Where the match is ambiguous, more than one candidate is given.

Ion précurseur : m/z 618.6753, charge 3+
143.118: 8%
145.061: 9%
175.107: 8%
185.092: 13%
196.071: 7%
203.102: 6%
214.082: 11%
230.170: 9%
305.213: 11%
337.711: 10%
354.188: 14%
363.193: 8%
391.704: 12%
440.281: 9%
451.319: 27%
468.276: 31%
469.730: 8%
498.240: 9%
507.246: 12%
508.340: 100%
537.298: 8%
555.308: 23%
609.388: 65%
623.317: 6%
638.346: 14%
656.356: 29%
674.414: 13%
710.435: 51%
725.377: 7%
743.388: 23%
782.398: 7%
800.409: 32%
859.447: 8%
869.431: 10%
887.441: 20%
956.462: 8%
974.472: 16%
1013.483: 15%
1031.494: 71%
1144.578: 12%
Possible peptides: {"[TMTpro]-YSTSGSSGLTTGK[TMTpro]": "confident, 99%"}
Modifications: a TMTpro tag on the N-terminus and a TMTpro tag on K13 | Molecular formula: C67[13C]14H134N16[15N]4O28 | Calculated monoisotopic mass: 1853.0028 Da | Precursor error: +0.7 ppm | Protein: MICOS complex subunit MIC60 (IMMT, Q16891) | Observed mass: 1853.004 Da | Order not fixed by the main ion series: none
Ions assigned:
- y2, 508.340
- b8, 1031.494
- y3, 609.388
- y4, 710.435
- b5, 800.409
- b1, 468.276
- b3, 656.356
- y1, 451.319
- b4, 743.388
- b2, 555.308
- b6, 887.441
- b7, 974.472
- b8-H2O, 1013.483
- b3-H2O, 638.346
- int TT-H2O, 185.092
- b9, 1144.578
- cleaved tag, 305.213
- b6-H2O, 869.431
- int SG, 145.061
- a1, 440.281
- int TT-CO, 175.107
- a6, 859.447
- b2-H2O, 537.298
- b7-H2O, 956.462
- b4-H2O, 725.377
- b5-H2O, 782.398
- int TT, 203.102

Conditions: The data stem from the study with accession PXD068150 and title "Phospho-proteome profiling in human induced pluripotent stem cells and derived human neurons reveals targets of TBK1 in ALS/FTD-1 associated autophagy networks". Sampled organism(s): Homo sapiens. The sample: method: TMTpro 18-plex, Orbitrap HCD MS2. The proteins had been digested by trypsin. Fragmentation = HCD.